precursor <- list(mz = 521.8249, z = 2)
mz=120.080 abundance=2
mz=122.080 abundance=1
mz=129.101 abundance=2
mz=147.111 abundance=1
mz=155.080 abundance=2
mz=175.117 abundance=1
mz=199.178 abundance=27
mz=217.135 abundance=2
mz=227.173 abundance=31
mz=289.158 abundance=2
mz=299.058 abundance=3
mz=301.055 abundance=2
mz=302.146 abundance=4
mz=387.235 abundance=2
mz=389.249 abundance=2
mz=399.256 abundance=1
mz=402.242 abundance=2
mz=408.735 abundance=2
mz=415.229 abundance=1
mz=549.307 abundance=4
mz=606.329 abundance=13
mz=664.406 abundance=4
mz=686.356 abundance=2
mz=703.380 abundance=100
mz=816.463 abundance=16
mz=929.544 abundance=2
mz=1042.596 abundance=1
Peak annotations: 120.080 is F immonium; 155.080 is internal PG; 175.117 is y1; 199.178 is a2; 227.173 is b2; 289.158 is y3; 302.146 is internal PGF; 402.242 is y4; 408.735 is y8++; 415.229 is internal IPGF; 549.307 is y5; 606.329 is y6; 686.356 is y7-NH3; 703.380 is y7; 816.463 is y8; 929.544 is y9
Peptide call: IIIPGFIGGR
Posterior probability: 99%
Modified residues: none | Chemical formula: C50H83N13O11 | Mass error: +1.7 ppm | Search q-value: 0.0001 | Residues whose order the peaks leave open: none

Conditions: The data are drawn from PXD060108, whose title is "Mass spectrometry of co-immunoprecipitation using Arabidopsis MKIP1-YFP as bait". Sample source (organism): Arabidopsis thaliana. Experimental condition: strain: Col-0; extract: anti-YFP co-immunoprecipitate. The peptides come from proteins digested with trypsin. Which instrument? Q Exactive. Charge deconvolution was applied to those fragments whose charge was readable.